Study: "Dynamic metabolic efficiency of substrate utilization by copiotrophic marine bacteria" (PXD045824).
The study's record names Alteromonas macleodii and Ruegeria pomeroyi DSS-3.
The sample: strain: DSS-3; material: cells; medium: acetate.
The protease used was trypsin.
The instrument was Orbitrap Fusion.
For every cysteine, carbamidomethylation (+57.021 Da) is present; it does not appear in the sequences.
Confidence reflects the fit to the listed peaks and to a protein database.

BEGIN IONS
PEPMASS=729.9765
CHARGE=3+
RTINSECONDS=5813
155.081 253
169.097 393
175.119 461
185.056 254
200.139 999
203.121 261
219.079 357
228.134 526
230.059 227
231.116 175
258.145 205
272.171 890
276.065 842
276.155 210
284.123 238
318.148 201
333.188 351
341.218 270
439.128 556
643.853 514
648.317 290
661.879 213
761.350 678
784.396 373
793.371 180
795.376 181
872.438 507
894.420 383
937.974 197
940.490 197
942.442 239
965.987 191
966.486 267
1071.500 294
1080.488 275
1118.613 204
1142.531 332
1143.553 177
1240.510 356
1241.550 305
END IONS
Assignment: CDYLDPALCWTGCKDTGR (99%)
Theoretical neutral mass: 2186.9183 Da | Explained intensity: 27% | Bonds covered: 7 of 17 | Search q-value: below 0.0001 | From protein: Aldehyde dehydrogenase, putative (SPO2608, Q5LQ87) | Protein positions: 418-435 | Taxon: Ruegeria pomeroyi | Order not fixed by the main ion series: C1-D2, L4-D5, P6-L8, W10-D15, T16-G17
Peak annotations: 175.119: y1 | 276.065: b2 | 284.123: int. DPA | 333.188: y3 | 439.128: b3 | 761.350: y13^2+ | 1080.488: y9 | 1240.510: y10